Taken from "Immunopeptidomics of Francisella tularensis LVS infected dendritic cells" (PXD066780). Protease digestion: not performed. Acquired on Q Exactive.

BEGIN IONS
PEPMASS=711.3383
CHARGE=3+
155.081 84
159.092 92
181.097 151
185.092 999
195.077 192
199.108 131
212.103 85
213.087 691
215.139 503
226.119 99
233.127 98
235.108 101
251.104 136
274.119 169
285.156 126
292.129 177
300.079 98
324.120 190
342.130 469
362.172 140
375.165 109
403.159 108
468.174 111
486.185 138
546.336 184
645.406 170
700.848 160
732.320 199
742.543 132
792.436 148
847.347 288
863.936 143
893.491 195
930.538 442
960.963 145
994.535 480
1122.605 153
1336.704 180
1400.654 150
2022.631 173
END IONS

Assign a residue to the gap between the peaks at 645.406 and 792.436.
The spacing of 147.030 matches methionine (M) with oxidation, whose residue mass is 147.035.

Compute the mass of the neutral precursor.
2130.993 Da, which is the difference m/z − 1.00728 multiplied by 3.

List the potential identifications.
DPEGSFVDYQTTM[Oxidation]VRTAKA
How sure: 0.99

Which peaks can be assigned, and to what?
185.092 a2, 213.087 b2, 994.535 y9, 342.130 b3, 930.538 y9-64, 847.347 b8, 732.320 b7, 893.491 y8, 195.077 b2-18, 324.120 b3-18, 546.336 y5, 292.129 int. YQ, 645.406 y6, 700.848 y12(2+), 792.436 y7, 362.172 int. FVD, 486.185 b5, 468.174 b5-18, 235.108 int. SF

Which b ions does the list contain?
b2, b3, b5, b7 and b8.